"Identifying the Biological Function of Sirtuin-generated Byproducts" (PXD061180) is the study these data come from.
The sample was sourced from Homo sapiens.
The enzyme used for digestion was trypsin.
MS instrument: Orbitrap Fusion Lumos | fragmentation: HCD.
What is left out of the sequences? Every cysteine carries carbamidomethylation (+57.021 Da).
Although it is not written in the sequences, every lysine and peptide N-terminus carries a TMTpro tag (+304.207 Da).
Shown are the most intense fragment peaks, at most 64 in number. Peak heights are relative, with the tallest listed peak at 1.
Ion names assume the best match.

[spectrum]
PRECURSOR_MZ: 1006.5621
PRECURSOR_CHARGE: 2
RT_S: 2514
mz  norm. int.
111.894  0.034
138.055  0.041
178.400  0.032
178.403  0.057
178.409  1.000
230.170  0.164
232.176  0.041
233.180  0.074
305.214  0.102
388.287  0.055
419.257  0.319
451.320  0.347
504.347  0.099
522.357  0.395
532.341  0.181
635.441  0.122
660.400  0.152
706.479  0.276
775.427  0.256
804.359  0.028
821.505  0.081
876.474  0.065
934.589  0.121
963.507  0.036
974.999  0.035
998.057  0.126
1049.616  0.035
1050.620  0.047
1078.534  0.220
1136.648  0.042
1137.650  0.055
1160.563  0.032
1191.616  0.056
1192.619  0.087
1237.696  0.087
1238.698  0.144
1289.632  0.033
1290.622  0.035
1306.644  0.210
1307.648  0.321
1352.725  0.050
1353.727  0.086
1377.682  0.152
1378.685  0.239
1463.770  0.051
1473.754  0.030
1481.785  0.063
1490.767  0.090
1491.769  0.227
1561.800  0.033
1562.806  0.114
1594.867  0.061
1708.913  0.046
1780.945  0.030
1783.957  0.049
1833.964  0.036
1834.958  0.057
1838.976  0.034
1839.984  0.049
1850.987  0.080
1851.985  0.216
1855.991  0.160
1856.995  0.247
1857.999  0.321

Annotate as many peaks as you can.
* 305.21 = tag ion
* 419.26 = b1
* 451.32 = y1
* 504.35 = a2
* 522.36 = y2
* 532.34 = b2
* 635.44 = y3
* 660.40 = b3
* 706.48 = y4
* 775.43 = b4
* 821.51 = y5
* 876.47 = b5
* 934.59 = y6
* 963.51 = b6
* 998.06 = parent-NH3²⁺
* 1049.62 = y7
* 1078.53 = b7
* 1136.65 = y8
* 1137.65 = y8 13C
* 1191.62 = b8
* 1237.70 = y9
* 1306.64 = b9
* 1307.65 = b9 13C
* 1352.73 = y10
* 1377.68 = b10
* 1378.69 = b10 13C
* 1490.77 = b11
* 1561.80 = b12

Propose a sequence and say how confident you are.
NIQDTSDLDAIAK
Est. probability: 99%
Alternatives: nothing close

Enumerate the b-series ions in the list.
b1, b2, b3, b4, b5, b6, b7, b8, b9, b10, b11 and b12.

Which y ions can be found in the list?
y1, y2, y3, y4, y5, y6, y7, y8, y9 and y10.

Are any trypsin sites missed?
Zero.